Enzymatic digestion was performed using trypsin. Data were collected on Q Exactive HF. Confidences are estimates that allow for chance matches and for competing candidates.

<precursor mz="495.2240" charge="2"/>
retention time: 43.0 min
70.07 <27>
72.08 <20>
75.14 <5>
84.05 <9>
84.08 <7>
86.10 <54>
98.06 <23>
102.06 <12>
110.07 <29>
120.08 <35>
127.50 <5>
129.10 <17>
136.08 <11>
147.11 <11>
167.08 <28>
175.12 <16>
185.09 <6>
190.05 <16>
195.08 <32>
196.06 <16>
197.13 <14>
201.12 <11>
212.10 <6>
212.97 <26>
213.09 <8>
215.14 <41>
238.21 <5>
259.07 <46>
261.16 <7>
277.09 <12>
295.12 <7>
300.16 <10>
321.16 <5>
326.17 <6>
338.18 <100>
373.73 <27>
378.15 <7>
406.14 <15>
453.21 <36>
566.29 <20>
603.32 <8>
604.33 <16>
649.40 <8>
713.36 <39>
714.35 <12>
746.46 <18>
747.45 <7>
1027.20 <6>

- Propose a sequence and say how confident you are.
  1) EM[+15.9949]FLDYR, probability 0.99

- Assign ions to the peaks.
  338.18 is y2, 86.10 is imm. L/I, 259.07 is b2-H2O, 713.36 is y5, 453.21 is y3, 120.08 is imm. F, 566.29 is y4, 175.12 is y1, 406.14 is b3-H2O, 277.09 is b2, 102.06 is a1, 136.08 is imm. Y, 84.05 is imm. E-H2O, 213.09 is b2-CH4SO, 321.16 is y2-NH3

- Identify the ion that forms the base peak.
  The peak at m/z 338.18 belongs to y2, i.e. the last 2 residues (YR), charge 1+.